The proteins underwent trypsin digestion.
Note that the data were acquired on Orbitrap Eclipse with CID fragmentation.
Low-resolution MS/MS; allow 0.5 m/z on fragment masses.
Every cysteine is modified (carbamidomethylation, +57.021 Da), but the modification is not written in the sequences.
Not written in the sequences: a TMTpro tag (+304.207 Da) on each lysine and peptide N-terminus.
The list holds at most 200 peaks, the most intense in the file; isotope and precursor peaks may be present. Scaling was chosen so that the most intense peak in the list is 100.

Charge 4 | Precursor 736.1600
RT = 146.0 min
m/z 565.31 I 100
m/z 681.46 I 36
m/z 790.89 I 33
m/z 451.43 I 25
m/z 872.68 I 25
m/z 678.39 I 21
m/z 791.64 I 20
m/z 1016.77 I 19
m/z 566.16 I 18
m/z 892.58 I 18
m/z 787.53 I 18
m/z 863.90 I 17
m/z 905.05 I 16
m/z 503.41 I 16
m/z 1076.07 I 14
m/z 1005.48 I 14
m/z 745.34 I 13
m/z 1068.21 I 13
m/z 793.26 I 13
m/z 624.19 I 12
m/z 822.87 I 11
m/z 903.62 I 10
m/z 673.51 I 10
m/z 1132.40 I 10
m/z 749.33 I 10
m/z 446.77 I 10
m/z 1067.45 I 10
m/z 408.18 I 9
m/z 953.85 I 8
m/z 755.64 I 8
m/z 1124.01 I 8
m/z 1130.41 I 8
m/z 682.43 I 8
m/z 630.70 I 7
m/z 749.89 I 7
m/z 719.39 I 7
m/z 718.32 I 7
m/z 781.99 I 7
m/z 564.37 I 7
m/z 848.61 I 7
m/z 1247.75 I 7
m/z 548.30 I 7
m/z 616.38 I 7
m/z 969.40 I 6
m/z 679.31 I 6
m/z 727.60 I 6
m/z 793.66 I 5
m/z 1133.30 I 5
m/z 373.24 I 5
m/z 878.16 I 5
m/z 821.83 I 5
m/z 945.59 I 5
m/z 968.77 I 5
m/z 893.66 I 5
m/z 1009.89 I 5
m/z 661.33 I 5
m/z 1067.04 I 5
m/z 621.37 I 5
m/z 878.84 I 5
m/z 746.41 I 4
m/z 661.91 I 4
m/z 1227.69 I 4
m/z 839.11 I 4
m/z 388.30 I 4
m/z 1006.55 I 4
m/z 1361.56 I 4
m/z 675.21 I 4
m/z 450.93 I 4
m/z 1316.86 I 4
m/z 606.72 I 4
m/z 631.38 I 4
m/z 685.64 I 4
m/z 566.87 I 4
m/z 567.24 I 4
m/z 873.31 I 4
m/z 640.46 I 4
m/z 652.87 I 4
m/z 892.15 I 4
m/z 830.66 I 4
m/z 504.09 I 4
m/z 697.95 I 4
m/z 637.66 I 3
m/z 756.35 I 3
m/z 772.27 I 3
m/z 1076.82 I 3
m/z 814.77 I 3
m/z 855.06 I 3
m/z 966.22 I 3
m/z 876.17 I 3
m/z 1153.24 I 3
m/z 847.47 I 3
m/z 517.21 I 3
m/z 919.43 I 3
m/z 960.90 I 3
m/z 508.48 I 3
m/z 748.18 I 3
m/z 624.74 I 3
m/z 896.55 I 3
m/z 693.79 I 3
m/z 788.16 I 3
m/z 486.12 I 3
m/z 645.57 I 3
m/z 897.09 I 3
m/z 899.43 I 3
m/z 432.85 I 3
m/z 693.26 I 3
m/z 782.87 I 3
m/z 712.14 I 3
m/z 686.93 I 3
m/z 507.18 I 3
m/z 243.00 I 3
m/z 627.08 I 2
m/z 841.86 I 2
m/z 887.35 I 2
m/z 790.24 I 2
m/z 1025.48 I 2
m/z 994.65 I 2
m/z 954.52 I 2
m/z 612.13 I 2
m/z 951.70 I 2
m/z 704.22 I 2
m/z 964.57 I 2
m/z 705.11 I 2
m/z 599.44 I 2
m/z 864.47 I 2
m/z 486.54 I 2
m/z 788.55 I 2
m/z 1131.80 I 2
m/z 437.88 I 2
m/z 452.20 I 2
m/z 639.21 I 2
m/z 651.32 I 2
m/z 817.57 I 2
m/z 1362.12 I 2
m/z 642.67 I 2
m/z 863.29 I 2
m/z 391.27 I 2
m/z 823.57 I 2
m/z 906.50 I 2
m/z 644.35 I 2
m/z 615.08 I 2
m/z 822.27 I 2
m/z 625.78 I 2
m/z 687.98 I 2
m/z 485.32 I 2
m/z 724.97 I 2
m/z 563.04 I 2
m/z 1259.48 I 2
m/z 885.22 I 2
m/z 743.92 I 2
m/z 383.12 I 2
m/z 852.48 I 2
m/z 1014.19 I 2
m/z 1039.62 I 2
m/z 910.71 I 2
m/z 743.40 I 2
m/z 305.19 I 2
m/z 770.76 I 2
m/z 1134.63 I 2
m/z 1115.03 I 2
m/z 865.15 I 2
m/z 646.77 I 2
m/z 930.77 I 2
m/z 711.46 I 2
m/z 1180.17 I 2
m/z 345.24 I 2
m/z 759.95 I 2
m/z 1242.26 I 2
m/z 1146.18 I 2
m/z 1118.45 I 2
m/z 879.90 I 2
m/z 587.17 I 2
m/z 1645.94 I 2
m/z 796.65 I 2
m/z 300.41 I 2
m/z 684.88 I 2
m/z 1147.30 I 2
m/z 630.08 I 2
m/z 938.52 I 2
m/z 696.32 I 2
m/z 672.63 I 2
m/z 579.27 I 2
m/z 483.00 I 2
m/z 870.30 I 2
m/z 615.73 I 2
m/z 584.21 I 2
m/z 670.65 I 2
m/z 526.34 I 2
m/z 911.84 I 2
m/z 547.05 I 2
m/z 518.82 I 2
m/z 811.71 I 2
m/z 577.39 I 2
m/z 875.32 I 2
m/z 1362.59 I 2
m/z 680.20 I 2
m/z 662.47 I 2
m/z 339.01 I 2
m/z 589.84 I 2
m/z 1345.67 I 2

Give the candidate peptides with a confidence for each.
IVVEFLQNNPDAVYEDLINK
Confidence in the match: 0.99
Other possibilities: -

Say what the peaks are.
446.77 = b5^2, 451.43 = y1, 503.41 = b6^2, 565.31 = y2, 566.16 = y2 M+1, 616.38 = b3, 678.39 = y3, 679.31 = y3 M+1, 681.46 = b9^2, 745.34 = b4, 746.41 = b4 M+1, 787.53 = b11^2, 790.89 = y11^2, 791.64 = y4, 822.87 = b12^2, 863.90 = b13-18^2 or b13-17^2, 872.68 = b13^2, 892.58 = b5, 893.66 = b5 M+1, 905.05 = y13^2, 906.50 = y5, 953.85 = b14^2, 1005.48 = b6, 1006.55 = b6 M+1, 1016.77 = y15-18^2, 1067.45 = b16-18^2 or b16-17^2, 1076.07 = b16^2, 1124.01 = b17-18^2 or b17-17^2, 1132.40 = b17^2, 1247.75 = b8

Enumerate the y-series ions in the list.
y1, y2, y3, y4, y5, y11 and y13.

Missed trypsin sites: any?
No site was missed.